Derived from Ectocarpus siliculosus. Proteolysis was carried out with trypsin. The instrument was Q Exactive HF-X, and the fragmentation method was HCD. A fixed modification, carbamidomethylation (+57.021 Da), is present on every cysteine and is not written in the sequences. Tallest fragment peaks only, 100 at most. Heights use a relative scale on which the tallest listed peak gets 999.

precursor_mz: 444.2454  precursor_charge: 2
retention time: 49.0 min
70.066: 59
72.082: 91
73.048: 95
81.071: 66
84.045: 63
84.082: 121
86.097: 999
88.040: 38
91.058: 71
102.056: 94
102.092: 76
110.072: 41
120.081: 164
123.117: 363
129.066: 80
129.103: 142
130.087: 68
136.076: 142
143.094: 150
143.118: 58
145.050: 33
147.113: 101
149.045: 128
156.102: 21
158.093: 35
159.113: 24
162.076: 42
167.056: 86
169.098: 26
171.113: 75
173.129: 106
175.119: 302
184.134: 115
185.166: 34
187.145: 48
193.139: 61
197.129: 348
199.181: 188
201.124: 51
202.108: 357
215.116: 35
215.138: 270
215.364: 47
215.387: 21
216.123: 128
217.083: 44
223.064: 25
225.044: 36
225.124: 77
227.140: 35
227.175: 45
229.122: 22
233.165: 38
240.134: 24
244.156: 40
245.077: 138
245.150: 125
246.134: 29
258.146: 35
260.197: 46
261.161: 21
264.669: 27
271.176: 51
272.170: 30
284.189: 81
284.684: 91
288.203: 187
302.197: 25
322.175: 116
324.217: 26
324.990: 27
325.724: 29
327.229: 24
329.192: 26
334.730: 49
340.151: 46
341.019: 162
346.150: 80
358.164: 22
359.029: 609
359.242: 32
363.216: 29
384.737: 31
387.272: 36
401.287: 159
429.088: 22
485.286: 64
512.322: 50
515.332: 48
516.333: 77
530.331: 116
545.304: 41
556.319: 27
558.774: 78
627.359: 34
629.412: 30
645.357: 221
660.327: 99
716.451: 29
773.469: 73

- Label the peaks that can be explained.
    84.05 Imm-E-H2O
  86.10 Imm-L/I
  88.04 Imm-D
  102.06 a1
  158.09 y1-NH3
  175.12 y1
  215.14 a2
  225.12 b2-H2O
  271.18 y2-NH3
  288.20 y2
  340.15 b3-H2O
  358.16 b3
  401.29 y3
  512.32 y4-H2O
  530.33 y4
  645.36 y5

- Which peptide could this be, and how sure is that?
  EIDELIR, 0.95

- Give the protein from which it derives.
  Uncharacterized protein (Esi_0189_0025, D7FPF1), residues 116 to 122.

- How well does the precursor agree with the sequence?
  We calculate m/z 444.2453, so the error is +0.3 ppm.

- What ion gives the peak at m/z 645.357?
  m/z 645.357: y5, the last 5 residues (DELIR), charge 1+.

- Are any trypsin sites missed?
  None present.